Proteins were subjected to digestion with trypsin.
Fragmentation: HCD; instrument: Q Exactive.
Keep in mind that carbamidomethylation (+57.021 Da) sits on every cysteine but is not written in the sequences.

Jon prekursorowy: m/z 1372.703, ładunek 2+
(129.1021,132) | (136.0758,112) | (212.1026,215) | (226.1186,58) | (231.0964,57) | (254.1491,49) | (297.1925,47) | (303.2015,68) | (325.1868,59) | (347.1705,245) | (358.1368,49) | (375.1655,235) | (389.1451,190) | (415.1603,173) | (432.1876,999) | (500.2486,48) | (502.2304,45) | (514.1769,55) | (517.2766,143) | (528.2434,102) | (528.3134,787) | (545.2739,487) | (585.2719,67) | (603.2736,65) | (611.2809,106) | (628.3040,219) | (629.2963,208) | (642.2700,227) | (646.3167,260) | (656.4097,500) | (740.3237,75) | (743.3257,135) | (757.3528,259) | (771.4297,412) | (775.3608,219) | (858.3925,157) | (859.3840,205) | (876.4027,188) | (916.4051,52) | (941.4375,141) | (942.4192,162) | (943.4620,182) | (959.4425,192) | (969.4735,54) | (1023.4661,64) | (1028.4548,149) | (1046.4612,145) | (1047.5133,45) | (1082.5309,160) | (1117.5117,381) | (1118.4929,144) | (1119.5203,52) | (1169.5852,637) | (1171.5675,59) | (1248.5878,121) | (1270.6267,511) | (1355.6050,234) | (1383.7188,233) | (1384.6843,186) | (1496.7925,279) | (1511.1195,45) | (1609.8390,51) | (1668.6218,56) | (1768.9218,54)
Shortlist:
1. [Delta:H(2)C(2)]-QGYGLTETTSAILITPEGDDKPGAVGK (confidence 0.90)
Theoretical neutral mass: 2743.3916 Da
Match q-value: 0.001
Order taken from the database: Q1-G2, T9-I12, P16-D19, P22-A24, V25-K27
Interpreted peaks:
129.1021,y1-H2O
136.0758,imm. Y
212.1026,b2
226.1186,internal PGA
231.0964,internal TE
303.2015,y3
325.1868,internal PGAV
347.1705,a3
358.1368,b3-NH3
375.1655,b3
415.1603,b4-NH3
432.1876,b4
514.1769,internal PEGDD
517.2766,a5
528.2434,b5-NH3
528.3134,y6
545.2739,b5
628.3040,b6-H2O
629.2963,b6-NH3
642.2700,internal PEGDDK
646.3167,b6
656.4097,y7
757.3528,b7-H2O
771.4297,y8
775.3608,b7
858.3925,b8-H2O
859.3840,b8-NH3
876.4027,b8
959.4425,b9-H2O
1046.4612,b10-H2O
1117.5117,b11-H2O
1118.4929,b11-NH3
1169.5852,y12
1270.6267,y13
1383.7188,y14
1496.7925,y15